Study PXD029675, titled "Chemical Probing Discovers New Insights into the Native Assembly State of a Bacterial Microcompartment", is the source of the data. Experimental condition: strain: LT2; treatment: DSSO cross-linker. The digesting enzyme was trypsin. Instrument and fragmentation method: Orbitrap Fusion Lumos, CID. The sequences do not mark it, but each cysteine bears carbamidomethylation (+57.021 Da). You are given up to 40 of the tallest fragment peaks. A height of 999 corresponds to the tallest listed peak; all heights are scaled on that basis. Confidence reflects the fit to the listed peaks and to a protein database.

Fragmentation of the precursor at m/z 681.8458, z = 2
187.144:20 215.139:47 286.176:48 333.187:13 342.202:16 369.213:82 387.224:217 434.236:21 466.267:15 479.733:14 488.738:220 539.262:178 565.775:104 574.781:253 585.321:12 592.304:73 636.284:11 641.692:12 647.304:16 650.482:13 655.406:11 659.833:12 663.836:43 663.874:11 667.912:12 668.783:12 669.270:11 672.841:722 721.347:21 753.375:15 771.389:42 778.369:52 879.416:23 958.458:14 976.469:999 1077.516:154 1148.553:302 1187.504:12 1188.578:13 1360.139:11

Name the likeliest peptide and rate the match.
TIATPTGEGTTSAR (confident, 99%)

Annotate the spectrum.
187.144 -> a2+; 215.139 -> b2+; 286.176 -> b3+; 333.187 -> y3+; 369.213 -> b4-H2O+; 387.224 -> b4+; 434.236 -> y4+; 466.267 -> b5-H2O+; 479.733 -> y10-H2O++; 488.738 -> y10++; 539.262 -> y11++; 565.775 -> y12-H2O++; 574.781 -> y12++; 585.321 -> b6+; 592.304 -> y6+; 672.841 -> parent-H2O++; 721.347 -> y7+; 753.375 -> b8-H2O+; 771.389 -> b8+; 778.369 -> y8+; 879.416 -> y9+; 958.458 -> y10-H2O+; 976.469 -> y10+; 1077.516 -> y11+; 1148.553 -> y12+; 1188.578 -> b13+

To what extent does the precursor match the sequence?
The calculated m/z equals 681.8466; accordingly, the error equals -1.2 ppm.

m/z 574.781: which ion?
Peak at m/z 574.781, assigned y12++: the last 12 residues (ATPTGEGTTSAR), charge 2+.

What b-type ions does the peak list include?
b2, b3, b4, b6, b8 and b13.

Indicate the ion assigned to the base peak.
Peak at m/z 976.469, assigned y10+: the last 10 residues (PTGEGTTSAR), charge 1+.